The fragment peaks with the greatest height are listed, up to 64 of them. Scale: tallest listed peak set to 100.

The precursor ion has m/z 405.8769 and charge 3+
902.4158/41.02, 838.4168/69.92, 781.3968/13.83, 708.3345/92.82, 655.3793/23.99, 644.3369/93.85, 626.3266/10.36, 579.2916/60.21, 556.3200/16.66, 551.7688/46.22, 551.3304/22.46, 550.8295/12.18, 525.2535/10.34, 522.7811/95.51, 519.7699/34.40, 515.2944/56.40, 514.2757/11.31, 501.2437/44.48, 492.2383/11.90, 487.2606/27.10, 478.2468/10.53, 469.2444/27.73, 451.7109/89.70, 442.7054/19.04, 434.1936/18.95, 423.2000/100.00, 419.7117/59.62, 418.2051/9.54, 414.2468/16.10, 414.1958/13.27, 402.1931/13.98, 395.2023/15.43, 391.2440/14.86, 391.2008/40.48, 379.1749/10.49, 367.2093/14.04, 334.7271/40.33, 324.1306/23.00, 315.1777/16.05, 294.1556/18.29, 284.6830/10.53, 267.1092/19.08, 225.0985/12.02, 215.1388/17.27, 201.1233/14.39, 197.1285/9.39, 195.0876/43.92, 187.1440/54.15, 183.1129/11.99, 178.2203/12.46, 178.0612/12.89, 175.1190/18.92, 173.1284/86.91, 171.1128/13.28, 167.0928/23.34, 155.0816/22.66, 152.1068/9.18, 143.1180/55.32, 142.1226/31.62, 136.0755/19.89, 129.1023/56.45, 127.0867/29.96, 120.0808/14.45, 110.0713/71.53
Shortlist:
1) ITVGHETVM(ox)GR | 99%
Mass error: +0.9 ppm | Share of listed intensity explained: 59% | Bonds covered: 9 of 10 | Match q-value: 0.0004 | Protein: Selenocysteine-specific elongation factor (EEFSEC, P57772) | Taxon: Homo sapiens | Precursor neutral mass: 1214.609 Da | Order not shown by the fragments: M9-G10
Interpreted peaks: H immonium at 110.0713, y1 at 175.1190, a2 at 187.1440, b2-H2O at 197.1285, b2 at 215.1388, int VGH at 294.1556, y3-CH4SO at 315.1777, int GHE at 324.1306, y3 at 379.1749, y7-CH4SO^2+ at 391.2008, int TVGH at 395.2023, y7-H2O^2+ at 414.1958, y4-CH4SO at 414.2468, y8-CH4SO^2+ at 419.7117, y7^2+ at 423.2000, y8-H2O^2+ at 442.7054, y8^2+ at 451.7109, y9-CH4SO^2+ at 469.2444, y4 at 478.2468, y9-H2O^2+ at 492.2383, y9^2+ at 501.2437, y5-CH4SO at 515.2944, y10-CH4SO^2+ at 519.7699, y10^2+ at 551.7688, y5 at 579.2916, y6-CH4SO at 644.3369, y6 at 708.3345, y7-CH4SO at 781.3968, y8-CH4SO at 838.4168, y8 at 902.4158

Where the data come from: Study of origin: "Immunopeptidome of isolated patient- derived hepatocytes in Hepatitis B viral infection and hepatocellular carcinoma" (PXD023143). The sample material stems from Homo sapiens. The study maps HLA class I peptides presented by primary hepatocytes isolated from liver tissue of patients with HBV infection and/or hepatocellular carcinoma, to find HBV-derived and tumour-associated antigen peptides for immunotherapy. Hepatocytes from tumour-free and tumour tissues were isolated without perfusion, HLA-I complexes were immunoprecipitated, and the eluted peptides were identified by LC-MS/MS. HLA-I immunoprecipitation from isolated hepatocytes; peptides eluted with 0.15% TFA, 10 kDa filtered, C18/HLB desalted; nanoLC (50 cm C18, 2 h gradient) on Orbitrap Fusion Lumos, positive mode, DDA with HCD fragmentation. Sample details: extract: HLA-I bound peptides (immunoprecipitation). The spectra come from peptides that were not subjected to protease digestion. The spectra come from Orbitrap Fusion Lumos, and fragmentation was by HCD.